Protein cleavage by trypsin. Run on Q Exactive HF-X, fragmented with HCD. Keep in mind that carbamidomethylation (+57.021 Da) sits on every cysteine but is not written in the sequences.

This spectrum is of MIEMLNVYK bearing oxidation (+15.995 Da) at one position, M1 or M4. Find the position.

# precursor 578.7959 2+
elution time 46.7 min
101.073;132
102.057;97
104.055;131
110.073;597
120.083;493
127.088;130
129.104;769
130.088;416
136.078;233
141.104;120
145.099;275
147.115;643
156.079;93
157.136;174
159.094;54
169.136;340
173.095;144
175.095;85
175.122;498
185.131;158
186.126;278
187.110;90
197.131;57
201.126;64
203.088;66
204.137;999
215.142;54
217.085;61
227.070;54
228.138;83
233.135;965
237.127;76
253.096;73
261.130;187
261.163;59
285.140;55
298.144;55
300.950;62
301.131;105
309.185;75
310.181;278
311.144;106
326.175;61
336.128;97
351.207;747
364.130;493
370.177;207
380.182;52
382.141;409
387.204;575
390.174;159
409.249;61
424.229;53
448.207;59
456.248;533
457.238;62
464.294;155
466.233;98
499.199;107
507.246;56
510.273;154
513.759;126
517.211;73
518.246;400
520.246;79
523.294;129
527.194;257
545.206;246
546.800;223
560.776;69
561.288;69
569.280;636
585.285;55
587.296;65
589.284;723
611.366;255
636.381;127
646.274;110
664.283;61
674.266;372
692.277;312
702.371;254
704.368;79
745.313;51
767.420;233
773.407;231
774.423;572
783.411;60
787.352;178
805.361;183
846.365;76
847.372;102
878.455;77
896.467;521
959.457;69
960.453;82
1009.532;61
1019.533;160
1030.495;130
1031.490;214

The site is M1: M[+15.9949]IEMLNVYK. Agreement with b2 at 261.130, y6 at 767.420 and y7 at 896.467 is found for M1 but not for M4.

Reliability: highly likely
Peak labels:
| m/z | ion |
|---|---|
| 147.115 | y1 |
| 310.181 | y2 |
| 409.249 | y3 |
| 523.294 | y4 |
| 636.381 | y5 |
| 767.420 | y6 |
| 896.467 | y7 |
| 261.130 | b2 |
| 390.174 | b3 |
| 129.104 | y1-18 |
| 130.088 | y1-17 |
| 878.455 | y7-18 |
| 197.131 | b2-64 |
| 326.175 | b3-64 |
| 233.135 | a2 |
| 546.800 | precursor-64^2 |
| 102.057 | imm(E) |
| 104.055 | imm(M) |
| 136.078 | imm(Y) |
Likely co-fragmented peptide: TAQFHCTLALAMPDR, charge 3, m/z 577.96; its peaks: b2 173.095, y1 175.122, y3 387.204, y4 518.246, b5 585.285, y5 589.284, y6 702.371, b6 745.313, y7 773.407, b7 846.365, b8 959.457, b9 1030.495